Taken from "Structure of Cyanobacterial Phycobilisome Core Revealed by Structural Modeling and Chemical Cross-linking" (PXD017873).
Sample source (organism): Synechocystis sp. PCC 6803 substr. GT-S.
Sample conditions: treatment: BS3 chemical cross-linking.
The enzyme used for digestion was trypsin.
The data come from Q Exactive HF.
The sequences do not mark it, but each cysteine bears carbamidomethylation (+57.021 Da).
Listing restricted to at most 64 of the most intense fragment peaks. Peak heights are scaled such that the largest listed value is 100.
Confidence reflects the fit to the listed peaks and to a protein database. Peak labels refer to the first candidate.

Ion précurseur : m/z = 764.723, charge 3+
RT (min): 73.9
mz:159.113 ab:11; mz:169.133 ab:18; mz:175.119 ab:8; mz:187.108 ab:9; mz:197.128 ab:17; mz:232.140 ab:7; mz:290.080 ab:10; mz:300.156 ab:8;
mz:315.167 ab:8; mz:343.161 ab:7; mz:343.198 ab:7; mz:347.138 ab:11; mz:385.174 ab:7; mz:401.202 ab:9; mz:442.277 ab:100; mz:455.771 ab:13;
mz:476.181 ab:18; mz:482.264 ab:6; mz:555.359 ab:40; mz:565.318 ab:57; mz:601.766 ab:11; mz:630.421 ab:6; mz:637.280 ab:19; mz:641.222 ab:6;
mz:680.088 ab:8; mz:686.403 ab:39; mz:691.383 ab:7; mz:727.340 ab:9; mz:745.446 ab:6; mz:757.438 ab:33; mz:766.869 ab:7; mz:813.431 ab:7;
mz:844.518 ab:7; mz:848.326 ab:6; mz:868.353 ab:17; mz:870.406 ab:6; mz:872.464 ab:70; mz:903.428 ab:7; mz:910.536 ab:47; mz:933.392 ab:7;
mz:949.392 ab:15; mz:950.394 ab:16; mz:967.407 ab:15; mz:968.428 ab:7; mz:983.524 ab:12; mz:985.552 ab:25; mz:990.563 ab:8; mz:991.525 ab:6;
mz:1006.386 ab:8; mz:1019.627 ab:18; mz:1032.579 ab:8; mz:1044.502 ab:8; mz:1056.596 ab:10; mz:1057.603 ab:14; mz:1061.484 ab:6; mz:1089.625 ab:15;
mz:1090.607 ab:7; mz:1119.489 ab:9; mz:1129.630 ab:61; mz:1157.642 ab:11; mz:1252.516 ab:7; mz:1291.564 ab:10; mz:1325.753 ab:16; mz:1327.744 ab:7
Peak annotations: 630.421 y(6); 745.446 y(7); 844.518 y(8); 1032.579 y(10); 1129.630 y(11); 565.318 y(11)++; 1325.753 y(13); 641.222 b(5); 868.353 b(7); 903.428 b(8)-CH4SO; 950.394 b(8)-NH3; 315.167 int. NSL
Ranked matches: {"EM[Oxidation]YNSLNVPVPGMVDAVTVLK": "probable"}
Modified residues: oxidation on M2
Formula: C101H166N24O32S2
Protein match: Allophycocyanin subunit alpha-B (apcD, P72870)
Species: Synechocystis sp.
Order not fixed by the main ion series: E1-S5, L6-N7, P9-V10, G12-M13, A16-K21